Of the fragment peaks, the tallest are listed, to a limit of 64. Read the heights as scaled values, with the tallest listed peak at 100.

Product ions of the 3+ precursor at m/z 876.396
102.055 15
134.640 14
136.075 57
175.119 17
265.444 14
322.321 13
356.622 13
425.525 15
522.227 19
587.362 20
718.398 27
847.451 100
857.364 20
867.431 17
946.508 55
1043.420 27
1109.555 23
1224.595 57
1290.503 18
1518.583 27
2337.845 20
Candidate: [Acetyl]-LRGDDEEGEC[Carbamidomethyl]SIDYVEMAVNKR (35%); another sequence or form (65%)
Fragment matches: 102.055 (imm. E), 136.075 (imm. Y), 175.119 (y(1)), 522.227 (b(9)^2), 587.362 (y(5)), 718.398 (y(6)), 847.451 (y(7)), 857.364 (b(7)), 946.508 (y(8)), 1043.420 (b(9)), 1109.555 (y(9)), 1224.595 (y(10)), 1290.503 (b(11)), 1518.583 (b(13))

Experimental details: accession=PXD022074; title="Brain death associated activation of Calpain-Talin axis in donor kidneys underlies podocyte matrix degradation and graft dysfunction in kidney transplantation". organism=Homo sapiens. Sample conditions: run type: fraction series; material: kidney cortex biopsy, pooled; fraction: gel slice 08. Digestion enzyme: trypsin. The instrument in this experiment was Q Exactive HF.